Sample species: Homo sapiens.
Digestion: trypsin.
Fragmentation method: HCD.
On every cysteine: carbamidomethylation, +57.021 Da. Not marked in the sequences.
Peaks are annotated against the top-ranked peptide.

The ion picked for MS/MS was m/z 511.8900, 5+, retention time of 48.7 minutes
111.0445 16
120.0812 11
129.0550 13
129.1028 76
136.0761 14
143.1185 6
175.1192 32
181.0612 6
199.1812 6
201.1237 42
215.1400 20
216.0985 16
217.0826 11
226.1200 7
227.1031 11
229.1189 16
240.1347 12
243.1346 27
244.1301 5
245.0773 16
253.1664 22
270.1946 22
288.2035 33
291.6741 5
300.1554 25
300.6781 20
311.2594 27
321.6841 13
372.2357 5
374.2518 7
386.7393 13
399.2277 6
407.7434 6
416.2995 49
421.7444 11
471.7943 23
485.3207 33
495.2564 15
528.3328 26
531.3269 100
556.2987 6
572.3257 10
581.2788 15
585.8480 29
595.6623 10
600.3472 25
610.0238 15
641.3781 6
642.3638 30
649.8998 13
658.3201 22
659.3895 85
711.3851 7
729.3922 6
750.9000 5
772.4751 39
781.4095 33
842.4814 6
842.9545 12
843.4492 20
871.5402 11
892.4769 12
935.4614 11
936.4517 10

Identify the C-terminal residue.
Residue: arginine (R).

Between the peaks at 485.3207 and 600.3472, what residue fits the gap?
They sit 115.0265 apart, and that matches aspartate (D) (residue mass 115.0269).

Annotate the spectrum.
{"y1": 175.1192, "y2": 288.2035, "y3": 416.2995, "y4": 531.3269, "y5": 659.3895, "y6": 772.4751, "y6++": 386.7393, "y7": 871.5402, "y8++": 471.7943, "y9++": 528.3328, "y10++": 585.8480, "y11++": 649.8998, "b2": 270.1946, "b4": 485.3207, "b5": 600.3472, "b5++": 300.6781, "b6": 729.3922, "b7": 842.4814, "b7++": 421.7444, "b13++": 750.9000, "b15++": 842.9545, "b16++": 892.4769, "y5-H2O": 641.3781, "y5-NH3": 642.3638, "y5-NH3++": 321.6841, "b2-NH3": 253.1664, "b5-H2O++": 291.6741, "b6-H2O": 711.3851, "b10-NH3++": 556.2987, "int LS": 201.1237, "int EL-CO": 215.1400, "int SQ": 216.0985, "int DE-CO": 217.0826, "int DL": 229.1189, "int EL": 243.1346, "int KD": 244.1301, "int DE": 245.0773, "int DLA": 300.1554, "int RSK": 372.2357, "int DLAV": 399.2277, "b15++ iso1": 843.4492}

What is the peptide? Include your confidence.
{"LRSKDELSQAEKDLAVLQDKLR": "99%"}

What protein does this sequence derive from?
Disabled homolog 2-interacting protein (DAB2IP, Q5VWQ8), residues 1029 to 1050.

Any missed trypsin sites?
4, namely after R2, K4, K12 and K20.

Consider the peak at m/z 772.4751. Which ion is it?
Peak m/z 772.4751 -> y6: the last 6 residues (LQDKLR), charge 1+.

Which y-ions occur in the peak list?
y1, y2, y3, y4, y5, y6, y7, y8, y9, y10 and y11.